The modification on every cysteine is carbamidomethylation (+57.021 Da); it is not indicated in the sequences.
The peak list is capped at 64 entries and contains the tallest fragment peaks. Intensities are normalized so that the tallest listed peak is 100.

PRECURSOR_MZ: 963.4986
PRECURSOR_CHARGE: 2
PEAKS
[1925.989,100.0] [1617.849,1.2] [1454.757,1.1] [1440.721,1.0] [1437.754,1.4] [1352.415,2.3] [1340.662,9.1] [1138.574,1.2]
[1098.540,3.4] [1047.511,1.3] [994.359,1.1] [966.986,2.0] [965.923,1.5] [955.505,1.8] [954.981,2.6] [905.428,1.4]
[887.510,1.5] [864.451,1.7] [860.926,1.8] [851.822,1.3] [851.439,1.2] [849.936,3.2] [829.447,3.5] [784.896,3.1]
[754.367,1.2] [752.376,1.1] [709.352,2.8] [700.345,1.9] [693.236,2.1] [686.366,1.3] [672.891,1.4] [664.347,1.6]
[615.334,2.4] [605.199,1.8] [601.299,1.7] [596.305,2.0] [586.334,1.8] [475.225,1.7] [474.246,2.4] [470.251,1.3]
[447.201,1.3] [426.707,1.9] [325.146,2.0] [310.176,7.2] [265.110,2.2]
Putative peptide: VQLEELRDDLELYYK
Reliability: fairly confident
Next best: -
Chemical formula: C87H136N20O29
Intensity explained: 66%
Cleavages seen: 5 of 14
Neutral mass: 1924.983 Da
Labelled peaks: 310.18 y2, 664.35 y10^2, 849.94 y13^2, 954.98 precursor-17^2, 1098.54 b9, 1340.66 b11, 1925.99 precursor

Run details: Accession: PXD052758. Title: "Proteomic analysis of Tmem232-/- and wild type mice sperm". Sample: Mus musculus. The sample: material: sperm from caudal epididymis; time: 8 weeks old; multiplexed genotypes: Tmem232 knockout and wild type. The digest was prepared with trypsin. Data were collected on timsTOF Pro. The peak lists were processed by MaxQuant, which moves fragments of known charge to their 1+ m/z.